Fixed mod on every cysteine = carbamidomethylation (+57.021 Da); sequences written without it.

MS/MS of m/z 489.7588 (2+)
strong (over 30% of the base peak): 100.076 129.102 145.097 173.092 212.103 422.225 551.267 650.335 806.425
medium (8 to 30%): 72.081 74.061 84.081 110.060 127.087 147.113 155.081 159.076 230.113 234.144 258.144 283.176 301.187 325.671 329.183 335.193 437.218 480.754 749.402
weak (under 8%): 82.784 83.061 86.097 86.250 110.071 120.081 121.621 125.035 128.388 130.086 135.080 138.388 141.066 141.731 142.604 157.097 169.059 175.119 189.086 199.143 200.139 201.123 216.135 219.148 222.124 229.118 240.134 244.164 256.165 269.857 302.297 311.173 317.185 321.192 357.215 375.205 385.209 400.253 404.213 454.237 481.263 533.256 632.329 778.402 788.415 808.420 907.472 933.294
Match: ATGVVESTSK - confident, 99%
Modifications: none; Formula: C40H71N11O17; Calculated monoisotopic mass: 977.5029 Da; Precursor error: +0.1 ppm; Observed mass: 977.503 Da; Order not shown by the fragments: none
Peak annotations: 147.113 [y1 +K], 234.144 [y2 +S], 335.193 [y3 +T], 422.225 [y4 +S], 551.267 [y5 +E], 650.335 [y6 +V], 325.671 [y6²⁺], 749.402 [y7 +V], 375.205 [y7²⁺], 806.425 [y8 +G], 907.472 [y9 +T], 454.237 [y9²⁺], 173.092 [b2 +AT], 230.113 [b3 +G], 329.183 [b4 +V], 129.102 [y1-H2O], 130.086 [y1-NH3], 216.135 [y2-H2O], 317.185 [y3-H2O], 404.213 [y4-H2O], 533.256 [y5-H2O], 632.329 [y6-H2O], 788.415 [y8-H2O], 155.081 [b2-H2O], 212.103 [b3-H2O], 311.173 [b4-H2O], 145.097 [a2], 301.187 [a4], 480.754 [parent-H2O²⁺], 141.066 [TG-H2O internal], 157.097 [GV internal], 159.076 [TG internal], 189.086 [ST internal], 199.143 [VV internal], 201.123 [VE-CO internal], 229.118 [VE internal], 240.134 [TGV-H2O internal], 256.165 [GVV internal], 258.144 [TGV internal], 357.215 [TGVV internal], 385.209 [GVVE internal], 72.081 [imm V], 74.061 [imm T], 84.081 [imm K-NH3]

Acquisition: The protease used was trypsin.